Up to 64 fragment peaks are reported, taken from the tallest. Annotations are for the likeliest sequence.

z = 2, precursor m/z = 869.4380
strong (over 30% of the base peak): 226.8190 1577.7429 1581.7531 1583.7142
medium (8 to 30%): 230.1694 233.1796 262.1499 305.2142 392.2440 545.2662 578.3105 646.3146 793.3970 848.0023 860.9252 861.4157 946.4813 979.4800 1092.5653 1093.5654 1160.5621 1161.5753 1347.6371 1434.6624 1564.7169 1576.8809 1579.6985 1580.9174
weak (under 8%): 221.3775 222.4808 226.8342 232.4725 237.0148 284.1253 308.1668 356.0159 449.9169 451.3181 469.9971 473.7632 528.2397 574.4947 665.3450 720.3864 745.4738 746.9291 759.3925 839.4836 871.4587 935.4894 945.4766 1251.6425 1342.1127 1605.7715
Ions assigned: 262.15 y2 +SR, 545.27 y5 +GPE, 646.31 y6 +T, 759.39 y7 +I, 945.48 y8 +W, 1160.56 y10 +SQ, 392.24 b1 +[+304.2071]-S, 578.31 b3 +GE, 665.35 b4 +S, 793.40 b5 +Q, 979.48 b6 +W, 1092.57 b7 +I, 528.24 y5-NH3, 860.93 prec-NH3²⁺, 284.13 int(GPE), 305.21 intact tag, 1161.58 y10+i
Match: [+304.2071]-SGESQWITGPESR
How sure: secure
Mods: a TMTpro tag on the N-terminus
Calculated mass: 1736.8654 Da
Bond coverage: 8 of 12
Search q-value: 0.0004
Protein match: Riboflavin biosynthesis protein RibD (ribD, Q6MHJ9)
Location: 191-203
Organism: Bdellovibrio bacteriovorus
Observed mass: 1736.861 Da
Order taken from the database: G2-E3, G9-E11, S12-R13

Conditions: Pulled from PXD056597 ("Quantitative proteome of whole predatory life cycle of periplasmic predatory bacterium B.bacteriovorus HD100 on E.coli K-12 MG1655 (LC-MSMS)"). The analysed material came from Bdellovibrio bacteriovorus HD100. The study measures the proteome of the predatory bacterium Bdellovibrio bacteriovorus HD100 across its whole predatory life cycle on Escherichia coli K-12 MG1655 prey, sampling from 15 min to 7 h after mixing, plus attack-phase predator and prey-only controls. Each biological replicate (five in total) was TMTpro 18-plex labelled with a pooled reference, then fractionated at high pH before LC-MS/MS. enzyme=trypsin. The experiment used Orbitrap Fusion Lumos as its mass spectrometer.